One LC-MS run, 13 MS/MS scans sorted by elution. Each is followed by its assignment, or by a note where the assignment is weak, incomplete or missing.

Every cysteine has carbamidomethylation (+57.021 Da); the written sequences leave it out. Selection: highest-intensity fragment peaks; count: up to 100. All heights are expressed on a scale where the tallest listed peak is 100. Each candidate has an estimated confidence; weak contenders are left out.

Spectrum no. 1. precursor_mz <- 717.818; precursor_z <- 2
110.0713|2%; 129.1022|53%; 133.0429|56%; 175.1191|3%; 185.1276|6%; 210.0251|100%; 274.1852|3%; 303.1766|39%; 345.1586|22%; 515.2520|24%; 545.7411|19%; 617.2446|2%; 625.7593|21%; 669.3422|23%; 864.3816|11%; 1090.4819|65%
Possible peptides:
#1 IACPEGYEPDQR	very strong, 99%
Modifications: only the fixed ones
Stretches of unproven order: I1-A2, P4-E5, G6-E8, P9-D10
Fragment annotation: imm(C(cam)) (133.0429) | y1 (175.1191) | b2 (185.1276) | y2 (303.1766) | b3 (345.1586) | y4 (515.2520) | y9++ (545.7411) | y10-NH3++ (617.2446) | y10++ (625.7593) | y7 (864.3816) | y9 (1090.4819)

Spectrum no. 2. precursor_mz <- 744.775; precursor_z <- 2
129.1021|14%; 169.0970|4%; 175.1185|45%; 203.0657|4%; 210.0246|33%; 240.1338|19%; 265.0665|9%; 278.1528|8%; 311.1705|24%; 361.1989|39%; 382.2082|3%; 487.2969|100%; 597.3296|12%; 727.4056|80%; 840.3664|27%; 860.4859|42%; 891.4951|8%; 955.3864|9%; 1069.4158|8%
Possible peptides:
#1 SDGCNDSNYDWR	very strong, 99%
Modifications: only the fixed ones
Stretches of unproven order: S1-D2, G3-C4, S7-D10
Fragment annotation: y1 (175.1185) | b2 (203.0657) | y2 (361.1989) | y6 (840.3664) | y7 (955.3864) | y8 (1069.4158)

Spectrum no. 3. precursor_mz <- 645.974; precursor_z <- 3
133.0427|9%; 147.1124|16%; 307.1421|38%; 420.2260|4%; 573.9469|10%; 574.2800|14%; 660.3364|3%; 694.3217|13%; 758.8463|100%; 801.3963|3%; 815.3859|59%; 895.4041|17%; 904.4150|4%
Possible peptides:
#1 SEDREERAETIAELCK	strong, 90%
Modifications: only the fixed ones
Stretches of unproven order: S1-E2, D3-E5, E6-A12
Fragment annotation: imm(C(cam)) (133.0427) | y1 (147.1124) | y2 (307.1421) | y3 (420.2260) | y14+++ (573.9469) | y14+++ iso1 (574.2800) | y11++ (660.3364) | b12++ (694.3217) | b13++ (758.8463) | b14++ (815.3859) | b15++ (895.4041)

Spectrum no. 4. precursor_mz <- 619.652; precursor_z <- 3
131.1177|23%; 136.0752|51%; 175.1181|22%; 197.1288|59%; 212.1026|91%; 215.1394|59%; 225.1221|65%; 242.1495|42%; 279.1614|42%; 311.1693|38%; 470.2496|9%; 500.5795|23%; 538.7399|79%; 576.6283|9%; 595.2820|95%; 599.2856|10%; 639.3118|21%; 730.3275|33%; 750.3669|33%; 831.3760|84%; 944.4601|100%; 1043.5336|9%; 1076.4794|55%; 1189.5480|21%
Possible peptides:
#1 LQQTASNAVLTMETGHR	strong, 90%
Modifications: none
Stretches of unproven order: L1-Q2, Q3-A8, T14-H16
Fragment annotation: y1 (175.1181) | b2-NH3 (225.1221) | b2 (242.1495) | y4 (470.2496) | y5 (599.2856) | y6 (730.3275) | y7 (831.3760) | y8 (944.4601) | y9 (1043.5336)

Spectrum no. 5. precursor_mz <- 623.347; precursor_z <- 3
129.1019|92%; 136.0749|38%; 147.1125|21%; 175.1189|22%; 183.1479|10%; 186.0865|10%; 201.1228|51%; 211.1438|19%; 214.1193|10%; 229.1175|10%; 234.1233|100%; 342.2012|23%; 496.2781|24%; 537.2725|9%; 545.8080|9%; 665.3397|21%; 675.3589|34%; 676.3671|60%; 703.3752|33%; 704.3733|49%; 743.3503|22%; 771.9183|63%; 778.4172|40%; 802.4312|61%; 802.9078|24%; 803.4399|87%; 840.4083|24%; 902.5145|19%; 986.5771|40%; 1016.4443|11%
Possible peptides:
#1 KMRHPLEVVLQYAQR	strong, 90%
Modifications: none
Stretches of unproven order: K1-V8, Y12-Q14
Fragment annotation: imm(Y) (136.0749) | y1 (175.1189) | b8++ (496.2781) | y4 (537.2725) | b9++ (545.8080) | y5 (665.3397) | y6 (778.4172)

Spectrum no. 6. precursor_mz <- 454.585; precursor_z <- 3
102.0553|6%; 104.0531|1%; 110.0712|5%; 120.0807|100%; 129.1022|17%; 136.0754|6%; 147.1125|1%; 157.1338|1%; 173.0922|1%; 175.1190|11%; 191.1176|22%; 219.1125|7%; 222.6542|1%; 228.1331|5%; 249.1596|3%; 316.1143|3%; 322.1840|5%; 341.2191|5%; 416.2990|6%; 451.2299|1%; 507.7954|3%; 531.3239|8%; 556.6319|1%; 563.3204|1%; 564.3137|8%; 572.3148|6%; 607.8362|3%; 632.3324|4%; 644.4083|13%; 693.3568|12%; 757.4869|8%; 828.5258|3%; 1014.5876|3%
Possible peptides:
#1 FAEDAALLDKLR	very strong, 99%
Modifications: none
Stretches of unproven order: D4-A5, K10-L11
Fragment annotation: imm(E) (102.0553) | imm(F) (120.0807) | y1 (175.1190) | a2 (191.1176) | b2 (219.1125) | int(AED) (316.1143) | y3 (416.2990) | y9++ (507.7954) | y4 (531.3239) | y10-H2O++ (563.3204) | y10++ (572.3148) | y11++ (607.8362) | y5 (644.4083) | y6 (757.4869) | y7 (828.5258) | y9 (1014.5876)

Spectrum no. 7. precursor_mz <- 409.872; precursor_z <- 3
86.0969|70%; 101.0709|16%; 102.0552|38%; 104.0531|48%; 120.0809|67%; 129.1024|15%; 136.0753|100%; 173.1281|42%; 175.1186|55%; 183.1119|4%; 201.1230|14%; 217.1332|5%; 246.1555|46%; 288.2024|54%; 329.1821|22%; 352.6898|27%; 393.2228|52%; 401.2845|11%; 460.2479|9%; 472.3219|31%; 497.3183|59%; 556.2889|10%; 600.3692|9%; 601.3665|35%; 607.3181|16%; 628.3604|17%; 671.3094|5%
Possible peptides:
#1 SIQVEDYFAR	very strong, 99%
Modifications: none
Stretches of unproven order: S1-I2, V4-E5
Fragment annotation: imm(L/I) (86.0969) | imm(Q) (101.0709) | imm(E) (102.0552) | imm(F) (120.0809) | imm(Y) (136.0753) | a2 (173.1281) | y1 (175.1186) | b2-H2O (183.1119) | b2 (201.1230) | y2 (246.1555) | b3 (329.1821) | y3 (393.2228) | y4 (556.2889) | y5 (671.3094)
Probable second peptide in the scan: RVLAGMEALLR [z=3] - y2 (288.2024) | y3 (401.2845) | y4 (472.3219) | b5 (497.3183) | y5 (601.3665) | b6 (628.3604)

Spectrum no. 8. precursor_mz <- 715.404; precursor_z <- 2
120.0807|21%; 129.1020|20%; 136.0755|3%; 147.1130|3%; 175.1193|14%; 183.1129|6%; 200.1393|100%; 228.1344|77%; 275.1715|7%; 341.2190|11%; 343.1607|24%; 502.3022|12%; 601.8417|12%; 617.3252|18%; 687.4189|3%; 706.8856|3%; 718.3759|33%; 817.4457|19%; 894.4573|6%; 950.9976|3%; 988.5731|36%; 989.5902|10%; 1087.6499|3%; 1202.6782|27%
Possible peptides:
#1 NLDVSTLKELAAR	strong, 90%
Modifications: none
Stretches of unproven order: N1-L2, S5-L7, K8-A12
Fragment annotation: y1 (175.1193) | a2 (200.1393) | b2 (228.1344) | b3 (343.1607) | y11++ (601.8417) | y6 (687.4189) | parent-NH3++ (706.8856) | y9 (988.5731) | y10 (1087.6499) | y11 (1202.6782)

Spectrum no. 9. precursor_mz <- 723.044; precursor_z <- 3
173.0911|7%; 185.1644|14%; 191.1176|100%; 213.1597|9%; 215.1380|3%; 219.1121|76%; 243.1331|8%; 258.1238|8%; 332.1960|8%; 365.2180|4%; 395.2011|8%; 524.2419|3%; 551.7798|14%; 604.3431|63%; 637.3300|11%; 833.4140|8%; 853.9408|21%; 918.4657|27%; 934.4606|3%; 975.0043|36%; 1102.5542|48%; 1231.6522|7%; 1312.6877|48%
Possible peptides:
#1 AFLESIGHPLPATNDPAAFAK	strong, 90%
Modifications: none
Stretches of unproven order: A1-F2, S5-H8, P9-L10, P11-A12, N14-D15, P16-A18, F19-K21
Fragment annotation: int(AT) (173.0911) | a2 (191.1176) | int(LE-CO) (215.1380) | b2 (219.1121) | int(LE) (243.1331) | b3 (332.1960) | y3 (365.2180) | int(SIGH) (395.2011) | y11++ (551.7798) | y6 (604.3431) | y8 (833.4140) | y17++ (853.9408) | y18++ (918.4657) | y9 (934.4606) | y19++ (975.0043) | y11 (1102.5542) | y13 (1312.6877)

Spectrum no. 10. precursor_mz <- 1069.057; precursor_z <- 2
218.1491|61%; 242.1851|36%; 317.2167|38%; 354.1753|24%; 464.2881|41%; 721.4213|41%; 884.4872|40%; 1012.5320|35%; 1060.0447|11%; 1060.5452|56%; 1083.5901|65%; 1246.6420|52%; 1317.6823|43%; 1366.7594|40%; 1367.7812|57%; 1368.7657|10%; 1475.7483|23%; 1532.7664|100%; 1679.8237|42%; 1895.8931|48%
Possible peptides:
#1 LKSEFGGTAYAQYGSLFVAK	very strong, 99%
Modifications: none
Stretches of unproven order: L1-K2, S3-E4, G7-T8, G14-L16, A19-K20
Fragment annotation: y2 (218.1491) | b2 (242.1851) | y3 (317.2167) | y4 (464.2881) | y7 (721.4213) | y8 (884.4872) | y9 (1012.5320) | parent-H2O++ (1060.0447) | parent-NH3++ (1060.5452) | y10 (1083.5901) | y11 (1246.6420) | y12 (1317.6823) | y14 (1475.7483) | y15 (1532.7664) | y16 (1679.8237) | y18 (1895.8931)

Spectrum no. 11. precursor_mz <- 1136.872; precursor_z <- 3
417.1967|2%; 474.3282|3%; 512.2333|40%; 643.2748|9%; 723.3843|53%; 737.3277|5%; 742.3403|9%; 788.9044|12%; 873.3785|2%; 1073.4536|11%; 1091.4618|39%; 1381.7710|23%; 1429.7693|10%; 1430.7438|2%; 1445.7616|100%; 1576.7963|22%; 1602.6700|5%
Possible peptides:
#1 TTDVTGNCELPEGVEMVMPGDNIQM(+15.99)TVTLIK	weak, 60%
#2 other	weak, 40%
Fragment annotation: b4 (417.1967) | y4 (474.3282) | int(PEGVE) (512.2333) | int(PEGVEM) (643.2748) | y13++ (723.3843) | y14++ (788.9044) | b10-H2O (1073.4536) | b10 (1091.4618) | y13-CH4SO (1381.7710) | y13 (1445.7616) | y14 (1576.7963)

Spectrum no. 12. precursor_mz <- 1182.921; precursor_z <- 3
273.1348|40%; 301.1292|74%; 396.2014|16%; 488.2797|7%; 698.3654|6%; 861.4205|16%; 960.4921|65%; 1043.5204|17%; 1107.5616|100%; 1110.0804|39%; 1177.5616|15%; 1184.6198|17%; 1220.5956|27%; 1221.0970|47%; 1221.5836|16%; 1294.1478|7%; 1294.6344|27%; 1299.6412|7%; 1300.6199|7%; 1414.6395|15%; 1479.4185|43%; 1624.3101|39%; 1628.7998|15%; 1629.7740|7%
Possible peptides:
#1 HYLGLNYVFPIASDQSLTLDFNGYKSDINNK	strong, 90%
Modifications: none
Stretches of unproven order: H1-Y2, L3-N6, P10-L17, T18-L19, F21-D27, I28-K31
Fragment annotation: a2 (273.1348) | b2 (301.1292) | b3-H2O (396.2014) | y4 (488.2797) | b6 (698.3654) | b7 (861.4205) | b8 (960.4921) | b9 (1107.5616) | y22++ (1220.5956) | y22++ iso1 (1221.0970) | y23++ (1294.1478) | y11 (1299.6412) | y12 (1414.6395) | y14 (1628.7998)

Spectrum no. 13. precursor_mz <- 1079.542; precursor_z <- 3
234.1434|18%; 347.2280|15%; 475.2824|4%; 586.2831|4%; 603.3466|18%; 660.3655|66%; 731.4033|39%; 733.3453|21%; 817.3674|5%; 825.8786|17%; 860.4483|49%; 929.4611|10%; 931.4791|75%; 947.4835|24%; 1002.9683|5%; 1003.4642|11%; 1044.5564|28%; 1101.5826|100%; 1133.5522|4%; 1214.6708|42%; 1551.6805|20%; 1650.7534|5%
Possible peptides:
#1 LDGTQAFTIDASTDDVLSTALGLAEAGGAQLSK	very strong, 99%
Modifications: none
Stretches of unproven order: L1-A6, T8-I9, D10-A11, S12-D15, L17-A20, G28-A29, S32-K33
Fragment annotation: y2 (234.1434) | y3 (347.2280) | y4 (475.2824) | b6 (586.2831) | y6 (603.3466) | y7 (660.3655) | y8 (731.4033) | b7 (733.3453) | b8-NH3 (817.3674) | y9 (860.4483) | b9-H2O (929.4611) | y10 (931.4791) | b9 (947.4835) | y11 (1044.5564) | y12 (1101.5826) | b11 (1133.5522) | y13 (1214.6708) | b15 (1551.6805) | b16 (1650.7534)

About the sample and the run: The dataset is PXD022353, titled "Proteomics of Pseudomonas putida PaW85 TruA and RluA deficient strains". Sample organism: Pseudomonas putida KT2440. Conditions of this sample: strain: PaW85 (KT2440 isogenic); material: whole cells; genotype: wild type; medium: M9 glucose + casamino acids; time: mid-log phase. Proteolytic enzyme: trypsin. The mass spectrometer used for acquisition was LTQ Orbitrap XL.